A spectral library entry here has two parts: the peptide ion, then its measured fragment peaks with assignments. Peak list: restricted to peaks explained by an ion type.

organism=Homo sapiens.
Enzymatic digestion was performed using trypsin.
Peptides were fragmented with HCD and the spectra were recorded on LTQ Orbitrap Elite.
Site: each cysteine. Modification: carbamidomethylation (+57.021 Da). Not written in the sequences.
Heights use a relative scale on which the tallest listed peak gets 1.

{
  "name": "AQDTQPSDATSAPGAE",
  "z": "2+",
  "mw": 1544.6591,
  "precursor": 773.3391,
  "MZ": [148.061,155.082,183.075,200.103,219.098,226.119,276.120,300.120,315.130,327.130,345.142,355.163,373.172,398.169,416.180,444.214,472.206,526.227,527.214,544.234,710.303,984.427,1002.448,1155.493,1156.482,1173.511],
  "h": [0.07,0.11,0.04,0.11,0.07,0.22,0.03,0.03,0.05,0.04,0.04,0.03,1.00,0.07,0.08,0.11,0.05,0.08,0.03,0.11,0.06,0.04,0.11,0.05,0.04,0.06],
  "ion": ["y1","int. PG","b2-NH3","b2","y2","int. QP","y3","int. PSD","b3","int. QDT-H2O","int. QDT","y4-H2O","y4","b4-H2O","b4","y5","int. PSDAT","b5-H2O","b5-NH3","b5","b7-H2O","y11-H2O","y11","b12-H2O","b12-NH3","b12"]
}
How sure: secure